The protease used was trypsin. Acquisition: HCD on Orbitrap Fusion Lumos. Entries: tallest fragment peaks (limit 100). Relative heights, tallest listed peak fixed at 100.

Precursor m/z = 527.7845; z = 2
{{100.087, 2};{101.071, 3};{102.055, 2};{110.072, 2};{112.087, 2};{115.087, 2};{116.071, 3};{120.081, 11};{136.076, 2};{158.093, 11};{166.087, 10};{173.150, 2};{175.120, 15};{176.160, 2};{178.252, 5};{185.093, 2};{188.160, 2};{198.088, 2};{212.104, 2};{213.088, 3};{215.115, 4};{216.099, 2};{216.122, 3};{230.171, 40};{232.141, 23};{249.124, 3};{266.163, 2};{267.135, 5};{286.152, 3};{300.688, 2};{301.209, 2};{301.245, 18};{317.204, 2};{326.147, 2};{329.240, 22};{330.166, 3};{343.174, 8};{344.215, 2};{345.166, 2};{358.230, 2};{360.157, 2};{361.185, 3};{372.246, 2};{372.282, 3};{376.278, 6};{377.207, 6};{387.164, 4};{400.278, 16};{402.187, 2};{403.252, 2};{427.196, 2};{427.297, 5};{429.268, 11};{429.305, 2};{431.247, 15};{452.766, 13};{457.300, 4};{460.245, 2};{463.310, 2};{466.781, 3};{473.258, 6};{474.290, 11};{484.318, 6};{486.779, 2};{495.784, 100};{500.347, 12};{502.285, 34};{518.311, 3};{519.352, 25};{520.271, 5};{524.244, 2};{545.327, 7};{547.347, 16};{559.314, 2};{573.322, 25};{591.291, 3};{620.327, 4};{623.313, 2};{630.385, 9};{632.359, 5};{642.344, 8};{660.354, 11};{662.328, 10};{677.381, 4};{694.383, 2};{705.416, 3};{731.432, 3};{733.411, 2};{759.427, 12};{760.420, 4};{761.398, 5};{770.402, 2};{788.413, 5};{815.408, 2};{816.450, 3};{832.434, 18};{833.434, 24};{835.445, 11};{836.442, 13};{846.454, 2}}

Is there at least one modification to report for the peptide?
Modified: yes (a TMT 6/10/11-plex tag on the N-terminus and oxidation on M4).

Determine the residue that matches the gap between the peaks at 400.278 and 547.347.
The separation is 147.069, consistent with phenylalanine (F) at residue mass 147.068.

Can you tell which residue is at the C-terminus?
R, arginine.

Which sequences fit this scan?
* [+229.1629]-VAFM[+15.9949]EGR - confident

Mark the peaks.
mz,ion
175.120,y1
232.141,y2
361.185,y3
329.240,b1
400.278,b2
547.347,b3
694.383,b4
158.093,y1-NH3
215.115,y2-NH3
343.174,y3-H2O
591.291,y5-CH4SO
662.328,y6-CH4SO
630.385,b4-CH4SO
759.427,b5-CH4SO
816.450,b6-CH4SO
301.245,a1
372.282,a2
519.352,a3
495.784,p-CH4SO^2
102.055,immonium E
112.087,immonium R-NH3
120.081,immonium F
230.171,intact tag